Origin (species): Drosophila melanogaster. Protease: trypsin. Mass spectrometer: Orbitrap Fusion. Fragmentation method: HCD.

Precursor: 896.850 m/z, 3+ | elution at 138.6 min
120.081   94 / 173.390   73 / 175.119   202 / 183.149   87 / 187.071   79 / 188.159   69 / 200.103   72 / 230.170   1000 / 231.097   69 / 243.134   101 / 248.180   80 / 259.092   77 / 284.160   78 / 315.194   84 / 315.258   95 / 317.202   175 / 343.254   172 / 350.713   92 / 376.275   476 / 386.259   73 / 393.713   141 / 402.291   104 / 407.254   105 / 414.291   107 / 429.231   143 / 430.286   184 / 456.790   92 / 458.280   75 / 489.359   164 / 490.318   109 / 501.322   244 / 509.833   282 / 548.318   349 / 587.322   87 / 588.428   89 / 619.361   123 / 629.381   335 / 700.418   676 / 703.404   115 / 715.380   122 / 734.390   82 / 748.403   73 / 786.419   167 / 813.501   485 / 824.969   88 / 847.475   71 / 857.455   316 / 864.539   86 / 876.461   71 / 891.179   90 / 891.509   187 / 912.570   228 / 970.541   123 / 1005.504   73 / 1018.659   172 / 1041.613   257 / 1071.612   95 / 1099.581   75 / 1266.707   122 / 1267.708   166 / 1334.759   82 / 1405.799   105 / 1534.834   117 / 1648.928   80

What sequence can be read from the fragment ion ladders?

A precursor at m/z 896.850 with charge 3+ means a neutral mass of 2687.528 Da.

y ladder, read from the C-terminal end, beginning with water plus a proton (19.018):
y1 175.119: +156.101 = R
y? 548.318: +373.199 = an unread stretch
y? 1018.659: +470.341 = a gap that may be K(+229.16) + L/I (this step gives no order)
y? 1334.759: +316.100 = an unread stretch
y? 1405.799: +71.040 = A
y? 1534.834: +129.035 = E
Beyond the last y ion, up to the whole peptide (MH+): 1153.70 = an unread stretch

From a start of one proton (1.007), the b ions read from the N-terminal end:
b1 317.202: +316.195 = S with the terminal +229.16
b2 430.286: +113.084 = L/I
b3 501.322: +71.036 = A
b4 629.381: +128.059 = Q
b5 700.418: +71.037 = A
b6 813.501: +113.083 = L/I
b7 912.570: +99.069 = V
b8 1041.613: +129.043 = E

From b 1041.613, y 1534.834 and the neutral mass: 113.10 = L/I

Combined: (tmt)-SLAQALVELEA{316.100}{470.341}{373.199}R. These steps give only the mass of each gap. L stands for leucine or isoleucine, which have the same mass.

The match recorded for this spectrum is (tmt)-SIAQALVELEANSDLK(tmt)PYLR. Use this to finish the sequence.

316.100 Da is NSD, whose residues add up to 316.102.
470.341 Da is LK(tmt), whose residues add up to 470.342.
373.199 Da is PYL, whose residues add up to 373.200.
Its calculated mass is 2687.526 Da, and the precursor gives 2687.528.

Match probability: 99%
Ions assigned: 175.119 y1; 200.103 int. AQ; 230.170 tag ion; 243.134 int. EL; 317.202 b1; 402.291 a2; 430.286 b2; 501.322 b3; 509.833 y6^2; 548.318 y4; 629.381 b4; 700.418 b5; 703.404 y10^2; 813.501 b6; 891.179 parent-NH3^3; 891.509 parent-NH3^3 13C; 912.570 b7; 1018.659 y6; 1041.613 b8; 1266.707 b10-NH3; 1267.708 b10-NH3 13C; 1334.759 y9; 1405.799 y10; 1534.834 y11
Probable second peptide in the scan: (tmt)-DELQAALEEAEAALEQEENK(tmt), 3+, precursor 896.80. Ions: 376.275 y1; 490.318 y2; 587.322 b3; 619.361 y3; 715.380 b4; 748.403 y4; 786.419 b5; 857.455 b6; 876.461 y5; 970.541 b7; 1005.504 y6; 1099.581 b8